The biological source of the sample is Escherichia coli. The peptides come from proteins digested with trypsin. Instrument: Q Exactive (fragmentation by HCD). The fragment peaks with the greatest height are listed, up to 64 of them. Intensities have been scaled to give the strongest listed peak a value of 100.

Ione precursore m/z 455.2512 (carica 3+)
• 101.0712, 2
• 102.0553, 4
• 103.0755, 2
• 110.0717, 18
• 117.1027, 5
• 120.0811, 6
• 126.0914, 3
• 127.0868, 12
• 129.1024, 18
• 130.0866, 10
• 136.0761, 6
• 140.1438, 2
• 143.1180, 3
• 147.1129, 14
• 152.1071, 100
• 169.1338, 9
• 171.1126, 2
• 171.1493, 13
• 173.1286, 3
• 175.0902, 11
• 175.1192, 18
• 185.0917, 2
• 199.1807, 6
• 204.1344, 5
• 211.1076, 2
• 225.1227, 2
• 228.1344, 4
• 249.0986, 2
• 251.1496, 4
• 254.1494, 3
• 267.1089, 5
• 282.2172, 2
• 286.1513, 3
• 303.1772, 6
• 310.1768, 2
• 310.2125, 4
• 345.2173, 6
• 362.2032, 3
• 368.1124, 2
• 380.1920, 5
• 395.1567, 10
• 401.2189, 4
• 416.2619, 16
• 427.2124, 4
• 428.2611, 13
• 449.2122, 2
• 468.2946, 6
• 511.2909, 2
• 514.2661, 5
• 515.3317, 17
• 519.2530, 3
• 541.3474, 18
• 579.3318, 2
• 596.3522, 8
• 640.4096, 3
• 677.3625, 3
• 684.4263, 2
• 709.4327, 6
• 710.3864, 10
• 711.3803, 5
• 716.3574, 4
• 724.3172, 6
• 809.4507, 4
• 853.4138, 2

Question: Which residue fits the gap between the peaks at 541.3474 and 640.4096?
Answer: The step is 99.0622; valine (V) has residue mass 99.0684 and matches it.

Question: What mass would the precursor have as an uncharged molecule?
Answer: It comes to 1362.732 Da, via (m/z − 1.00728) × 3.

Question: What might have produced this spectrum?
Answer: EHLSQEVLGK[Crotonyl]R (almost certain)

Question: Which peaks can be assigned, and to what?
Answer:
ion	m/z
immonium Q	101.0712
a1	102.0553
immonium H	110.0717
y1	175.1192
b2-H2O	249.0986
b2	267.1089
b3	380.1920
y3	428.2611
b4-H2O	449.2122
y4	541.3474
y5	640.4096
b6	724.3172

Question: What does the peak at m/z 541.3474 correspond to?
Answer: The ion y4 accounts for m/z 541.3474: the last 4 residues (LGKR), charge 1+.

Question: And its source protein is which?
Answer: Transcriptional regulatory protein CpxR (cpxR, P0AE89), residues 179 to 189.

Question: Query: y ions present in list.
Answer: y1, y3, y4 and y5.

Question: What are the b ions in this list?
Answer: b2, b3 and b6.